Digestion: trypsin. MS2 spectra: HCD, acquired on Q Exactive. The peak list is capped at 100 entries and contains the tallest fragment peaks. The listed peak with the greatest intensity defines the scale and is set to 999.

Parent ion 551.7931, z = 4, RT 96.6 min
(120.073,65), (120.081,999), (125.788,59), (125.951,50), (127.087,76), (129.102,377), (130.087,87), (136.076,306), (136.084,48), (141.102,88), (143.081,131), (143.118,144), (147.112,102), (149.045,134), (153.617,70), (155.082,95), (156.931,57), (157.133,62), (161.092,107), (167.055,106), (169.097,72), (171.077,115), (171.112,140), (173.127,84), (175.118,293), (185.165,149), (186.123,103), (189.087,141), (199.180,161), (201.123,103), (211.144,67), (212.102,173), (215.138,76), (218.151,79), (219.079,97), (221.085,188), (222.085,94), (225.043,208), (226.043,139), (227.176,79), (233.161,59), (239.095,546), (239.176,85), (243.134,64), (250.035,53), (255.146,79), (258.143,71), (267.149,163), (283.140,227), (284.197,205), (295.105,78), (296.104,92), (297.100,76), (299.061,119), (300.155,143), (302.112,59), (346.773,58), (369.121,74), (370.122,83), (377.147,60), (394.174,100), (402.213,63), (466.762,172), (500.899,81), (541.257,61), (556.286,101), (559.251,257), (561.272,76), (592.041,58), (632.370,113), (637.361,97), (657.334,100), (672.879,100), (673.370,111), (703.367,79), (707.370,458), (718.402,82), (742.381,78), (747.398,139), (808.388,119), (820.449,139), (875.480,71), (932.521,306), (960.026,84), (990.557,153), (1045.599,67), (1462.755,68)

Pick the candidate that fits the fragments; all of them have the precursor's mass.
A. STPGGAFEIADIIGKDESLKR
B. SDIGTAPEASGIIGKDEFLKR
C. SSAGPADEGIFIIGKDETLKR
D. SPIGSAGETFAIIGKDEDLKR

The answer is A.

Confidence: 99%
Fragment assignments:
| m/z | ion |
|---|---|
| 175.118 | y1 +R |
| 632.370 | y5 |
| 747.398 | y6 +D |
| 875.480 | y7 +K |
| 932.521 | y8 +G |
| 466.762 | y8^2 |
| 1045.599 | y9 +I |
| 637.361 | y11^2 +DI |
| 672.879 | y12^2 +A |
| 960.026 | y18^2 |
| 189.087 | b2 +ST |
| 171.077 | b2-H2O |
| 161.092 | a2 |
| 258.143 | a3 |
| 212.102 | internal PGG |
| 283.140 | internal PGGA |
| 284.197 | internal IIG |
| 300.155 | internal IAD |
| 559.251 | internal PGGAFE |
| 120.081 | immonium F |